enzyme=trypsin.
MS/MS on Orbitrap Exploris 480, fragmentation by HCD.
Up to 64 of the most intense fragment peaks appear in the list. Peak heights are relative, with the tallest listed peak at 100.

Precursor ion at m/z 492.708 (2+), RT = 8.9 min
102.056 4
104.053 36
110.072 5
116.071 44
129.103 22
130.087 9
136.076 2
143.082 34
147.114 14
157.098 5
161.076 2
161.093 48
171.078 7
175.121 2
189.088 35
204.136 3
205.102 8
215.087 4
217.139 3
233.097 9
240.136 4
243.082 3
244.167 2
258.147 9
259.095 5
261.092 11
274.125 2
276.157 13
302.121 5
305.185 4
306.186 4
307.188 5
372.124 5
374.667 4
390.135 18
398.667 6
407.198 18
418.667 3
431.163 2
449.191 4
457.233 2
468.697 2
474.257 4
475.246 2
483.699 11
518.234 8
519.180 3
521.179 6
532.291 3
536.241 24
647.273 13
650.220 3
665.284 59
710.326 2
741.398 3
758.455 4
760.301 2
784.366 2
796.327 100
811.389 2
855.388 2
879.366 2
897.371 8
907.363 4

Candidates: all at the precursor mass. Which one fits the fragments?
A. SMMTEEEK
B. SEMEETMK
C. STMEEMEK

C, peptide STMEEMEK.

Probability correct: 0.99
Explained peaks: 147.114 -> y1; 276.157 -> y2; 407.198 -> y3; 536.241 -> y4; 665.284 -> y5; 796.327 -> y6; 398.667 -> y6++; 897.371 -> y7; 449.191 -> y7++; 189.088 -> b2; 129.103 -> y1-H2O; 130.087 -> y1-NH3; 258.147 -> y2-H2O; 518.234 -> y4-H2O; 647.273 -> y5-H2O; 879.366 -> y7-H2O; 171.078 -> b2-H2O; 302.121 -> b3-H2O; 431.163 -> b4-H2O; 161.093 -> a2; 483.699 -> p-H2O++; 205.102 -> int(TM-CO); 215.087 -> int(TM-H2O); 233.097 -> int(TM); 243.082 -> int(ME-H2O); 259.095 -> int(EE); 261.092 -> int(ME); 372.124 -> int(MEE-H2O); 390.135 -> int(MEE); 519.180 -> int(EEME); 521.179 -> int(MEEM); 102.056 -> imm(E); 104.053 -> imm(M)